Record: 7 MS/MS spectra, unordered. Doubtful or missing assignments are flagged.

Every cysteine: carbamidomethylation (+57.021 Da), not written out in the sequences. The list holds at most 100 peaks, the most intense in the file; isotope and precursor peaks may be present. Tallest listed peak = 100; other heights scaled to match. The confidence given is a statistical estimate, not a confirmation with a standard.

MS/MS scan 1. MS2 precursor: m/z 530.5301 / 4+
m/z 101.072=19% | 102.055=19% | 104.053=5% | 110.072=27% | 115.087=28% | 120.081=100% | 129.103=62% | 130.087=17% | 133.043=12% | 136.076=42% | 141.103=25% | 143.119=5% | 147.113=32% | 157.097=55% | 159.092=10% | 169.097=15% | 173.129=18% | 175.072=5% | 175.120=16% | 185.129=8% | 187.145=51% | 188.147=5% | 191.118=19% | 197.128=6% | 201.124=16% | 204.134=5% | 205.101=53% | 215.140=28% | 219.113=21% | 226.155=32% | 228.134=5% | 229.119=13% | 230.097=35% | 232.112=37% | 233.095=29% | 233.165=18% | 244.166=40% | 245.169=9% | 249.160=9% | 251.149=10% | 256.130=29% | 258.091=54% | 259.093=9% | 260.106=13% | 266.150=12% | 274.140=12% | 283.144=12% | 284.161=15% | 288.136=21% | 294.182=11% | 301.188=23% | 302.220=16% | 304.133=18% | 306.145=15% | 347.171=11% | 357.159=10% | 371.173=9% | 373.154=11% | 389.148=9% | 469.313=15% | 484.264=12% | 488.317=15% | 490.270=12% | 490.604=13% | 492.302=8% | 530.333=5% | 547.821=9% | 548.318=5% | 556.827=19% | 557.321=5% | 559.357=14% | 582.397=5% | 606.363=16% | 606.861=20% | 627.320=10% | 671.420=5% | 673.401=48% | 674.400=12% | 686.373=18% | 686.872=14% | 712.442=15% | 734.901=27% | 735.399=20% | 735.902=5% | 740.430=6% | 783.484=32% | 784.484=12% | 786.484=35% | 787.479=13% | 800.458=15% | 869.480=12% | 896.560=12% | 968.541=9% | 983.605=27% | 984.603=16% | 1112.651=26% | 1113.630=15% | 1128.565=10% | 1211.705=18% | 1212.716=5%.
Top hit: TMAFSLPCVESLASRPKPK
Posterior probability: 99%
Modifications: only the fixed ones
Theoretical neutral mass: 2118.0966 Da
Intensity explained: 45%
Order taken from the database: T1-M2, F4-L6, S14-R15, P16-K17
Matched peaks: 102.055 is imm E | 104.053 is imm M | 120.081 is imm F | 129.103 is y1-H2O | 130.087 is y1-NH3 | 133.043 is imm C(cam) | 147.113 is y1 | 205.101 is a2 | 226.155 is y2-H2O | 233.095 is b2 | 244.166 is y2 | 245.169 is y2 13C | 288.136 is internal-AFS-H2O | 304.133 is b3 | 306.145 is internal-AFS | 357.159 is internal-PCV | 371.173 is internal-LPC | 389.148 is internal-CVE | 469.313 is y4 | 490.270 is y13³⁺ | 490.604 is y13³⁺ 13C | 492.302 is y9²⁺ | 547.821 is y10-H2O²⁺ | 548.318 is y10-H2O²⁺ 13C | 556.827 is y10²⁺ | 606.363 is y11²⁺ | 606.861 is y11²⁺ 13C | 686.373 is y12²⁺ | 686.872 is y12²⁺ 13C | 712.442 is y6 | 734.901 is y13²⁺ | 735.399 is y13²⁺ 13C | 735.902 is y13²⁺ 13C2 | 783.484 is y7 | 784.484 is y7 13C | 896.560 is y8 | 983.605 is y9 | 984.603 is y9 13C | 1112.651 is y10 | 1211.705 is y11 | 1212.716 is y11 13C

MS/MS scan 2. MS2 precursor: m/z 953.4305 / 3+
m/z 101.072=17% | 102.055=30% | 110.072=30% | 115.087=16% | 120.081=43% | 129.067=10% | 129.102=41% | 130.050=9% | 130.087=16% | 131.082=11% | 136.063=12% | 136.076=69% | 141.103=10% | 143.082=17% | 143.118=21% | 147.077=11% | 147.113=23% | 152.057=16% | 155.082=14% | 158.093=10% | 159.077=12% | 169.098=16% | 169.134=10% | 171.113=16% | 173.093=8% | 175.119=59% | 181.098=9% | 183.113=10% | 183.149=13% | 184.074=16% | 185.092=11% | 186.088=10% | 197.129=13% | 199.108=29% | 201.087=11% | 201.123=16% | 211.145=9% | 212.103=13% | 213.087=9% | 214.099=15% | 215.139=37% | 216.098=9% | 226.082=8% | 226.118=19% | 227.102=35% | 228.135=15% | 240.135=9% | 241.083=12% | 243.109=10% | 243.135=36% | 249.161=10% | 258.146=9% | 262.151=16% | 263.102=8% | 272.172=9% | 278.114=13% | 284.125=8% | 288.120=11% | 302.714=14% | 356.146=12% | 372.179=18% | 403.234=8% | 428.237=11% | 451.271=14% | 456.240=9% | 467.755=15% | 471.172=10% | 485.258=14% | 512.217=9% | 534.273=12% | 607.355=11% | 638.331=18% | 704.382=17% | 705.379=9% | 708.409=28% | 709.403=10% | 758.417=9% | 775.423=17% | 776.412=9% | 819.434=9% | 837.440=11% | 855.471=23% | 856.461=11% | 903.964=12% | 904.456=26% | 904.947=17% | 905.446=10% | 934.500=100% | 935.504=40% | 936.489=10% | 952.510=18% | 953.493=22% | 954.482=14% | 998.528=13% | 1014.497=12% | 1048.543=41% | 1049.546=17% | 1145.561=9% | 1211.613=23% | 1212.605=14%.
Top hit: ELLS[Phospho]GTHESGNEEALYNPETGVLYR
Posterior probability: 60%
Also possible: ELLSGTHES[Phospho]GNEEALYNPETGVLYR (15%); ELLSGT[Phospho]HESGNEEALYNPETGVLYR (15%)
The fragments leave the site open.
Matched peaks for the leading candidate: 102.055 is a1 | 110.072 is imm H | 136.076 is imm Y | 158.093 is y1-NH3 | 175.119 is y1 | 215.139 is a2 | 240.135 is internal-TGV-H2O | 243.135 is b2 | 258.146 is internal-TGV | 288.120 is internal-ETG | 451.271 is y3 | 467.755 is y8²⁺ | 607.355 is y5 | 708.409 is y6 | 819.434 is y7-H2O | 837.440 is y7 | 934.500 is y8 | 935.504 is y8 13C | 1048.543 is y9 | 1049.546 is y9 13C | 1211.613 is y10

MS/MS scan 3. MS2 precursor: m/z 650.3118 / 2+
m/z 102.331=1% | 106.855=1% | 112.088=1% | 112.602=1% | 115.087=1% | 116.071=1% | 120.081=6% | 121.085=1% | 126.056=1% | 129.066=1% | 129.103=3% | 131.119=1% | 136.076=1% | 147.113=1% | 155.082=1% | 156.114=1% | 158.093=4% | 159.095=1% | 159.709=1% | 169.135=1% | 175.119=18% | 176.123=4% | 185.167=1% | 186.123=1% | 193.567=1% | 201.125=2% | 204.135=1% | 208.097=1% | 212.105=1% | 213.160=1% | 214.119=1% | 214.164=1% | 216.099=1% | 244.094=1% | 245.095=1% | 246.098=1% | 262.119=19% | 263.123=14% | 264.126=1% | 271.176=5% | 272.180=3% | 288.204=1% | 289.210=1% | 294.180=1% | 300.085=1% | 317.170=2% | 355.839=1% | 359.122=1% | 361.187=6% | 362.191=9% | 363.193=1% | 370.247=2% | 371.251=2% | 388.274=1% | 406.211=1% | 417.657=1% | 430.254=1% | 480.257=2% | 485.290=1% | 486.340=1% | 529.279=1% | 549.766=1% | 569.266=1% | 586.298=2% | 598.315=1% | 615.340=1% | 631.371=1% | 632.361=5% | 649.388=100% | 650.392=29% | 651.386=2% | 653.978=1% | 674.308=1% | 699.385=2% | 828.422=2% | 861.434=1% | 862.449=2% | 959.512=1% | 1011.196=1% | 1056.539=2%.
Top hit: NEDIELGPAEGR
Posterior probability: 98%
Modifications: none
Theoretical neutral mass: 1298.6103 Da
Intensity explained: 16%
Order taken from the database: N1-E2, P8-A9, E10-G11
Matched peaks: 112.088 is imm R-NH3 | 158.093 is y1-NH3 | 159.095 is y1-NH3 13C | 175.119 is y1 | 176.123 is y1 13C | 216.099 is a2 | 244.094 is b2 | 359.122 is b3 | 361.187 is y3 | 406.211 is y8-NH3²⁺ | 529.279 is y5 | 569.266 is y6-NH3 | 586.298 is y6 | 699.385 is y7 | 828.422 is y8 | 1056.539 is y10

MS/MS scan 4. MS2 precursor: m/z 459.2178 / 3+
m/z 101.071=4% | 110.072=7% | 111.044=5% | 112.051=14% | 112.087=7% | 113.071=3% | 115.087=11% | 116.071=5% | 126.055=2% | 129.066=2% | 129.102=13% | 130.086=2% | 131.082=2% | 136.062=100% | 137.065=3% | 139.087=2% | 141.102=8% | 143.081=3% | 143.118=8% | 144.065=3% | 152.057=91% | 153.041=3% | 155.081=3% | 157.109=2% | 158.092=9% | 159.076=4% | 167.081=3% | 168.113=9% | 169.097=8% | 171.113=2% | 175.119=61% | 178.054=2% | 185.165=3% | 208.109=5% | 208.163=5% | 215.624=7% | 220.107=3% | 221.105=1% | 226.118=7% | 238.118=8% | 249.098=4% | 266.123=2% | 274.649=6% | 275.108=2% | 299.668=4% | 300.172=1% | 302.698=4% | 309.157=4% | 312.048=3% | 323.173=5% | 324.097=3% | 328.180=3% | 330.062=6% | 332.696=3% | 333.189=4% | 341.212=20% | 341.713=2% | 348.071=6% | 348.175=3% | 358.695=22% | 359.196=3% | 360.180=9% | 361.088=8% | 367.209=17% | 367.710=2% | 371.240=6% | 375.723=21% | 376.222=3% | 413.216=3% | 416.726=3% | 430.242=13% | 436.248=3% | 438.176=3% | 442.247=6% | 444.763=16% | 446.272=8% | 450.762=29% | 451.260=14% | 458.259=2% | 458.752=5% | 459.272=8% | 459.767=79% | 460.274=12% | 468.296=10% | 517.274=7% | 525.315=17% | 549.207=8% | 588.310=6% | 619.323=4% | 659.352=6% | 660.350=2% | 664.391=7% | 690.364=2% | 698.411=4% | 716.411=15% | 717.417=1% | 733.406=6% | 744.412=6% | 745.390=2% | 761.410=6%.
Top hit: AAT[Phospho]PQPAAASPASR
Posterior probability: 99%
Modifications: phosphorylation on T3
Theoretical neutral mass: 1374.6293 Da
Intensity explained: 19%
Order taken from the database: P4-Q5, P6-A7, A12-S13
Matched peaks: 101.071 is imm Q | 112.087 is imm R-NH3 | 115.087 is a2 | 143.081 is b2 | 157.109 is y1-H2O | 158.092 is y1-NH3 | 175.119 is y1 | 215.624 is y4²⁺ | 226.118 is b3-H3PO4 | 323.173 is b4-H3PO4 | 324.097 is b3 | 333.189 is y3 | 413.216 is y4-NH3 | 430.242 is y4 | 517.274 is y5 | 549.207 is b5 | 588.310 is y6 | 619.323 is b7-H3PO4 | 659.352 is y7 | 660.350 is y7 13C | 690.364 is b8-H3PO4

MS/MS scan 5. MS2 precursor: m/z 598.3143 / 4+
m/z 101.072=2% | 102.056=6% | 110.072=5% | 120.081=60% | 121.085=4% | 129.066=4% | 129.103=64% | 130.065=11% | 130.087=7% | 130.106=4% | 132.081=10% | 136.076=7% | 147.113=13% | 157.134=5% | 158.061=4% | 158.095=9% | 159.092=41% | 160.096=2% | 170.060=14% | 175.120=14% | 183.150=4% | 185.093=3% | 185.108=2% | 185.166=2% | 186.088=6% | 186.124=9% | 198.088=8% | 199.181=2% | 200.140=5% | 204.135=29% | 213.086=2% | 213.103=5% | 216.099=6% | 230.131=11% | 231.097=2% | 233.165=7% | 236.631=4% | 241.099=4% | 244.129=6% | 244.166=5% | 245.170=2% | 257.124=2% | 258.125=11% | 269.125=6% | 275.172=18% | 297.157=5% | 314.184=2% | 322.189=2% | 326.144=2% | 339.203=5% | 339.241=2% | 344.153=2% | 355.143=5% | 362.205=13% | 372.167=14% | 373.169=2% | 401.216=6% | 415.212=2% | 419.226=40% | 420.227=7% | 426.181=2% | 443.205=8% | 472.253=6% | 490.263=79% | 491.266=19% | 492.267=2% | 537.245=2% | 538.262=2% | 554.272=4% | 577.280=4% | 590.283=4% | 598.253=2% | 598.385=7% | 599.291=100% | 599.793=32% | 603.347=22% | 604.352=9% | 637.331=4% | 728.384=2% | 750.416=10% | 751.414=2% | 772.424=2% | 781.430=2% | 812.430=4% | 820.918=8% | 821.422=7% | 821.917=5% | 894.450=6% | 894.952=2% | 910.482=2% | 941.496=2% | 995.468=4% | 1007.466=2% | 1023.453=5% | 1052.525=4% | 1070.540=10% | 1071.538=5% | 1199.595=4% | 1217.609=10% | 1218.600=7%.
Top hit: WANAKPLKKDETEEFIAGSAGK
Posterior probability: 99%
Modifications: none
Theoretical neutral mass: 2389.2278 Da
Intensity explained: 63%
Order taken from the database: W1-A2, P6-L7, K8-E14
Matched peaks: 101.072 is internal-AG-CO | 102.056 is imm E | 120.081 is imm F | 121.085 is imm F 13C | 129.066 is internal-AG | 129.103 is y1-H2O | 130.087 is y1-NH3 | 130.106 is y1-H2O 13C | 147.113 is y1 | 159.092 is imm W | 160.096 is imm W 13C | 186.088 is internal-AN | 186.124 is y2-H2O | 198.088 is internal-AGS-H2O | 200.140 is internal-AK | 204.135 is y2 | 213.086 is internal-ET-H2O | 216.099 is internal-AGS | 230.131 is a2 | 231.097 is internal-ET | 236.631 is y6-H2O²⁺ | 244.129 is internal-KD | 257.124 is internal-ANA | 258.125 is b2 | 275.172 is y3 | 314.184 is internal-NAK | 339.241 is internal-KPL | 355.143 is b3-NH3 | 362.205 is y4 | 372.167 is b3 | 373.169 is b3 13C | 401.216 is y5-H2O | 415.212 is a4 | 419.226 is y5 | 420.227 is y5 13C | 426.181 is b4-NH3 | 443.205 is b4 | 472.253 is y6-H2O | 490.263 is y6 | 491.266 is y6 13C | 492.267 is y6 13C2 | 554.272 is b5-NH3 | 603.347 is y7 | 604.352 is y7 13C | 750.416 is y8 | 751.414 is y8 13C | 781.430 is b7 | 820.918 is b14²⁺ | 821.422 is b14²⁺ 13C | 821.917 is b14²⁺ 13C2 | 894.450 is b15²⁺ | 894.952 is b15²⁺ 13C | 910.482 is y17²⁺

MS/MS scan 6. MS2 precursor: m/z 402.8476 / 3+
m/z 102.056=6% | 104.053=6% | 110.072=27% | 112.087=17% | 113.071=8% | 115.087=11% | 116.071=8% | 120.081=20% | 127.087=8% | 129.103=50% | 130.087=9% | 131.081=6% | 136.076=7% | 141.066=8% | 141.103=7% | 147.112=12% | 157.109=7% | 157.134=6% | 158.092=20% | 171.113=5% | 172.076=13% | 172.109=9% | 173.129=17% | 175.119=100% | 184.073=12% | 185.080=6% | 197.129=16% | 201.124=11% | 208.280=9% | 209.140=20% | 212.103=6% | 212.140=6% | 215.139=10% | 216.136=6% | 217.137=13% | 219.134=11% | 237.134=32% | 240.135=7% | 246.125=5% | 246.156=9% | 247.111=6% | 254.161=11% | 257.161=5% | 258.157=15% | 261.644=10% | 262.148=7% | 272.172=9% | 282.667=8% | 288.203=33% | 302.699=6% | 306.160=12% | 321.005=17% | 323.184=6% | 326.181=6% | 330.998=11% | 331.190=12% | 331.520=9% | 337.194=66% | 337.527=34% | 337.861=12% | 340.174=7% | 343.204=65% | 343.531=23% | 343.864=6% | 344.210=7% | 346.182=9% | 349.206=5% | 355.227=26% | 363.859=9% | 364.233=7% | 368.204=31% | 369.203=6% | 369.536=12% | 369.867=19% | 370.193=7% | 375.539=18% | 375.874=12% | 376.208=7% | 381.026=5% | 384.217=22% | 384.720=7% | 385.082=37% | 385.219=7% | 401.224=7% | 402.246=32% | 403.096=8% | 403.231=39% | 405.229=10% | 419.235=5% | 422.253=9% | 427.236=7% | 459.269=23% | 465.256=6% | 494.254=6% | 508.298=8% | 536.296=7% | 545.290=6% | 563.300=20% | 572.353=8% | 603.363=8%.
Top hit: HVPS[Phospho]FTDPAR
Posterior probability: 50%
Also possible: HVPSFT[Phospho]DPAR (45%)
The fragments leave the site open.
Matched peaks for the leading candidate: 110.072 is imm H | 112.087 is imm R-NH3 | 120.081 is imm F | 157.109 is y1-H2O | 158.092 is y1-NH3 | 172.109 is y3²⁺ | 175.119 is y1 | 209.140 is a2 | 237.134 is b2 | 246.156 is y2 | 326.181 is y3-NH3 | 343.204 is y3 | 344.210 is y3 13C | 370.193 is parent-H3PO4³⁺

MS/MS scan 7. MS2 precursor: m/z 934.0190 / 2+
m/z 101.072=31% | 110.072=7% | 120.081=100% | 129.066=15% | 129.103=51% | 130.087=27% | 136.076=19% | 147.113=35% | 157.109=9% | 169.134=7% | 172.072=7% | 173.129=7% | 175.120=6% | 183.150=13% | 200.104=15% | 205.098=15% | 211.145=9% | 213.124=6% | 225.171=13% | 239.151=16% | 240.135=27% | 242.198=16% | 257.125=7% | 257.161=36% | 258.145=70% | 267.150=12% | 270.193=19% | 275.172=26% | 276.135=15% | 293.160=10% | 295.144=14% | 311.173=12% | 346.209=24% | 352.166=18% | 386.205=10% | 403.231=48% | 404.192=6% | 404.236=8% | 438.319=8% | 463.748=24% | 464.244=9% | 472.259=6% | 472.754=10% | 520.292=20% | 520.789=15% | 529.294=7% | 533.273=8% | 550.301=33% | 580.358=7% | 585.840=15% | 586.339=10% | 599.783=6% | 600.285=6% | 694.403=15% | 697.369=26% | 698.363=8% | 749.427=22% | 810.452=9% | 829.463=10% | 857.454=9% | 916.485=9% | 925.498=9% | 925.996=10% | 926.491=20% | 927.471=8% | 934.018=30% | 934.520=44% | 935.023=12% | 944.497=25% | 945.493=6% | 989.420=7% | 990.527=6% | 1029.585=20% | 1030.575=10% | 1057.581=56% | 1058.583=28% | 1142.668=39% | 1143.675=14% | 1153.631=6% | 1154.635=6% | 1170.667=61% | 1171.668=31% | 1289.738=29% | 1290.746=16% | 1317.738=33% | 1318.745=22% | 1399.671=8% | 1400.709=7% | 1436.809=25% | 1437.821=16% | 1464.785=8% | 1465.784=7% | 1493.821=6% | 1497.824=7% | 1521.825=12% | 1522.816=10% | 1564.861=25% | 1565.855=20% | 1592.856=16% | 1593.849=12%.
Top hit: RIPVNNYSLLFFGAQK
Posterior probability: 99%
Modifications: none
Theoretical neutral mass: 1866.0152 Da
Intensity explained: 83%
Order taken from the database: R1-I2, P3-N5, Y7-S8
Matched peaks: 101.072 is imm Q | 120.081 is imm F | 129.066 is internal-GA | 129.103 is y1-H2O | 130.087 is y1-NH3 | 136.076 is imm Y | 147.113 is y1 | 183.150 is internal-IP-CO | 200.104 is internal-AQ | 205.098 is internal-FG | 211.145 is internal-IP | 242.198 is a2 | 257.125 is internal-GAQ | 257.161 is y2-H2O | 258.145 is y2-NH3 | 267.150 is internal-FF-CO | 270.193 is b2 | 275.172 is y2 | 276.135 is internal-FGA | 295.144 is internal-FF | 311.173 is internal-PVN | 346.209 is y3 | 352.166 is internal-FFG | 386.205 is y4-NH3 | 403.231 is y4 | 404.192 is internal-FGAQ | 404.236 is y4 13C | 463.748 is b8-H2O²⁺ | 464.244 is b8-NH3²⁺ | 472.754 is b8²⁺ | 520.292 is b9-H2O²⁺ | 520.789 is b9-H2O²⁺ 13C | 529.294 is b9²⁺ | 533.273 is y5-NH3 | 550.301 is y5 | 580.358 is b5 | 585.840 is b10²⁺ | 586.339 is b10²⁺ 13C | 694.403 is b6 | 697.369 is y6 | 810.452 is y7 | 925.498 is parent-NH3²⁺ | 925.996 is parent-NH3²⁺ 13C | 926.491 is b8-H2O | 927.471 is b8-NH3 | 934.018 is parent²⁺ | 934.520 is parent²⁺ 13C | 935.023 is parent²⁺ 13C2 | 944.497 is b8 | 945.493 is b8 13C | 1029.585 is a9 | 1057.581 is b9 | 1058.583 is b9 13C | 1142.668 is a10 | 1143.675 is a10 13C | 1153.631 is b10-NH3 | 1154.635 is b10-NH3 13C | 1170.667 is b10 | 1171.668 is b10 13C | 1289.738 is a11 | 1290.746 is a11 13C | 1317.738 is b11 | 1318.745 is b11 13C | 1493.821 is a13 | 1521.825 is b13 | 1522.816 is b13 13C | 1564.861 is a14 | 1565.855 is a14 13C | 1592.856 is b14 | 1593.849 is b14 13C

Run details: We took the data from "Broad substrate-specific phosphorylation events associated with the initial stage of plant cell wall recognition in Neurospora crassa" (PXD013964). The specimen is from Neurospora crassa. Proteins were subjected to digestion with trypsin. Tandem mass spectra were obtained on Q Exactive.